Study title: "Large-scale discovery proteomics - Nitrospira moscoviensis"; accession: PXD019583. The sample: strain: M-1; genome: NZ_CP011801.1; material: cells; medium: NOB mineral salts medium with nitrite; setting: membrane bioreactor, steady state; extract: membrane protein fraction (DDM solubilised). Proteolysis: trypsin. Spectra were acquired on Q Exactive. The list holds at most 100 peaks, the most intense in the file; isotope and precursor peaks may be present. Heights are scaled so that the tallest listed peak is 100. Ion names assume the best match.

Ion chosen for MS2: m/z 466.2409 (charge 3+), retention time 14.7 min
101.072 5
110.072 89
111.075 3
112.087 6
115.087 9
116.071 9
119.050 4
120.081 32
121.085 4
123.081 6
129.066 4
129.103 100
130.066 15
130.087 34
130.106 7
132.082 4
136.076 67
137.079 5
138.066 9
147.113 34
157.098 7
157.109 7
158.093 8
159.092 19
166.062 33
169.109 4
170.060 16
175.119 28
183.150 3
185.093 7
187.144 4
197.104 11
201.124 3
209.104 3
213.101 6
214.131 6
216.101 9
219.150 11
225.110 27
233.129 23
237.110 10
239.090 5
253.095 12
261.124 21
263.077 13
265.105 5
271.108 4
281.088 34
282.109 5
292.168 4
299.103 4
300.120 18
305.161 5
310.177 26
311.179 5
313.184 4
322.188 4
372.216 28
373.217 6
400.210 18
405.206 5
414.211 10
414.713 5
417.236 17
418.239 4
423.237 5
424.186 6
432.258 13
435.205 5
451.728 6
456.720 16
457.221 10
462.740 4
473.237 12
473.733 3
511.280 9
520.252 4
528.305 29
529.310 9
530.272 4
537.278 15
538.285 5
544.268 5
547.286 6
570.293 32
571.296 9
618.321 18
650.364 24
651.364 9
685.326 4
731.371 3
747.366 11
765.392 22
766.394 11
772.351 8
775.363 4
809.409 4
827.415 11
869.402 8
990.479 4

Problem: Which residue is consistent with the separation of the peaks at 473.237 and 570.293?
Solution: A gap of 97.056 fits proline (P), residue mass 97.053.

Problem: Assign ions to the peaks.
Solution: immonium R-NH3 (112.087), y(1)-H2O (129.103), y(1)-NH3 (130.087), y(1)-H2O 13C (130.106), immonium Y (136.076), immonium Y 13C (137.079), y(1) (147.113), immonium W (159.092), b(2)-NH3 (197.104), b(2) (214.131), internal-PSD-H2O (282.109), y(2)-H2O (292.168), internal-PSD (300.120), y(2) (310.177), y(2) 13C (311.179), b(5)^2 (313.184), a(3) (372.216), a(3) 13C (373.217), b(3) (400.210), b(7)-H2O^2 (405.206), b(7)^2 (414.211), b(7)^2 13C (414.713), internal-PYY (424.186), y(7)^2 (435.205), b(8)^2 (462.740), y(3) (473.237), b(4)-NH3 (511.280), b(4) (528.305), b(4) 13C (529.310), b(9)^2 (544.268), y(4) (570.293), y(4) 13C (571.296), y(5) (685.326), y(6) (772.351), b(7)-H2O (809.409), b(7) (827.415), y(7) (869.402)

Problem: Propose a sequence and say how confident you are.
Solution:
1) RGWKPSDPYYK | very strong

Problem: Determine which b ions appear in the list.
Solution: b2, b3, b4, b5, b7, b8 and b9.